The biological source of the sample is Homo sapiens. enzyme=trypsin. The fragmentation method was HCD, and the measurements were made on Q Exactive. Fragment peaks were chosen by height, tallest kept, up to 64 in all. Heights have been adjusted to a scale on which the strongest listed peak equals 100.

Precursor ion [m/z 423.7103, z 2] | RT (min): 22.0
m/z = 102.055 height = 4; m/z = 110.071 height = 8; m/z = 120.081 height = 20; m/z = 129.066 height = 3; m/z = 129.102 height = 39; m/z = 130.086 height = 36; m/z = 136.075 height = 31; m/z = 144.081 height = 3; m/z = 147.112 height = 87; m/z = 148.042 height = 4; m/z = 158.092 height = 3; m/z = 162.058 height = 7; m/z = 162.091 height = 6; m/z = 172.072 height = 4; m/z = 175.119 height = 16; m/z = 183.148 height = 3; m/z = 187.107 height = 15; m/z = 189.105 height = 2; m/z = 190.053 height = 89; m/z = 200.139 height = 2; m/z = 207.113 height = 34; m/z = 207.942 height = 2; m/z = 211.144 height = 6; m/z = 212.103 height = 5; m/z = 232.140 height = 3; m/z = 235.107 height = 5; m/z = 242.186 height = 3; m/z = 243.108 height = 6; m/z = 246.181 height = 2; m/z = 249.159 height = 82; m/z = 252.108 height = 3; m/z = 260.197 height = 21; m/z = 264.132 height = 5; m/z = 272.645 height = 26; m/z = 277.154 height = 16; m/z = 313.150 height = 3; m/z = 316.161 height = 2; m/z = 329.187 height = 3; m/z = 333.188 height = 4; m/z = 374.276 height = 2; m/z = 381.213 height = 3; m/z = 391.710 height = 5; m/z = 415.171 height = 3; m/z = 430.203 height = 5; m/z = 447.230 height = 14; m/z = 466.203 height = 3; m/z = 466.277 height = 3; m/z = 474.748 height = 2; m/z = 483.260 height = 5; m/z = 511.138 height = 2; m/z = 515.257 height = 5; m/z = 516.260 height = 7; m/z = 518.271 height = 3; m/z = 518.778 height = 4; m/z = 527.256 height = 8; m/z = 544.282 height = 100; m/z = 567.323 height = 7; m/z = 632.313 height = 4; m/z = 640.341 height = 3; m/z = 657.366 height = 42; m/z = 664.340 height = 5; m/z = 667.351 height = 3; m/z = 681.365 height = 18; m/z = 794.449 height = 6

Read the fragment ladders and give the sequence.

From precursor m/z 423.7103 and charge 2+, the neutral mass comes to 845.406 Da.

From the C-terminus, the y series, with water plus one proton (19.018) as its origin:
y1 175.119: +156.101 = R
y2 232.140: +57.021 = G
y3 333.188: +101.048 = T
y4 447.230: +114.042 = N
y5 544.282: +97.052 = P
y6 657.366: +113.084 = L/I
Final y -> MH+: 189.05 = M(+15.99) with the terminal +42.01

The peptide in the match is (ac)-M(ox)LPNTGR, at 845.407 Da by calculation. The mass differences alone cannot distinguish L from I.

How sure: very high, 99%
Peak identities:
* 158.092 = y1-NH3
* 162.058 = a1
* 175.119 = y1
* 190.053 = b1
* 232.140 = y2
* 264.132 = y5-NH3++
* 272.645 = y5++
* 313.150 = internal PNT
* 316.161 = y3-NH3
* 329.187 = y6++
* 333.188 = y3
* 391.710 = parent-CH4SO++
* 430.203 = y4-NH3
* 447.230 = y4
* 527.256 = y5-NH3
* 544.282 = y5
* 640.341 = y6-NH3
* 657.366 = y6
Apparently also in the isolation window: SFAGNLNTYKR, 3+, precursor 424.22. Ions: b2 235.107, y3 466.277, y4 567.323, y5 681.365, y6 794.449